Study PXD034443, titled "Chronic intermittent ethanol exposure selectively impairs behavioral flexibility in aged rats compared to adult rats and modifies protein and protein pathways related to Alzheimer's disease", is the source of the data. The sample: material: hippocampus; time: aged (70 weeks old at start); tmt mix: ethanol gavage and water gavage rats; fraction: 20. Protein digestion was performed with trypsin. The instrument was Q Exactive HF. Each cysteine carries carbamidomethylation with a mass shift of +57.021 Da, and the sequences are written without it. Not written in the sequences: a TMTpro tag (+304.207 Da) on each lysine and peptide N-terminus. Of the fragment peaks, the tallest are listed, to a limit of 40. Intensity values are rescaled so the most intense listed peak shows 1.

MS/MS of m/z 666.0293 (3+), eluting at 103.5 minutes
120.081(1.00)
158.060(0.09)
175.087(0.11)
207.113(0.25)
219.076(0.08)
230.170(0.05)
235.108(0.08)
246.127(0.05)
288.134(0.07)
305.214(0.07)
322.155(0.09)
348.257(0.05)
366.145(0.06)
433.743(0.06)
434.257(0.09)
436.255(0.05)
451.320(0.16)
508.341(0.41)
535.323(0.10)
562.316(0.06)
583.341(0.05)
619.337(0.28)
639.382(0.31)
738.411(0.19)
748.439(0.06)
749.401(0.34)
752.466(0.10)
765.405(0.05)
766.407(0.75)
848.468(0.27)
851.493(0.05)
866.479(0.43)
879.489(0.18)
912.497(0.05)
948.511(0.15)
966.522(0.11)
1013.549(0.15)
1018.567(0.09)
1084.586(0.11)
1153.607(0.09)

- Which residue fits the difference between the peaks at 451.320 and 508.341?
  Spacing 57.021 -> glycine (G), residue mass 57.021.

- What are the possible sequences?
  MVMTVFACLMGK
Chance of being right: 0.99

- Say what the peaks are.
  120.081 Imm-F; 305.214 tag ion; 436.255 b1; 451.320 y1; 508.341 y2; 535.323 b2; 639.382 y3; 749.401 b4-H2O; 752.466 y4; 848.468 b5-H2O; 866.479 b5; 912.497 y5; 1013.549 b6; 1084.586 b7

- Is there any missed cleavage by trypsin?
  The peptide contains none.

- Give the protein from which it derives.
  Lymphocyte cytosolic protein 1 (Lcp1, A0A8I6G984), residues 703 to 714; the same sequence is also encoded elsewhere (other genes: 3).

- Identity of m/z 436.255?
  mz=436.255; ion=b1; description=the first residue (M), charge 1+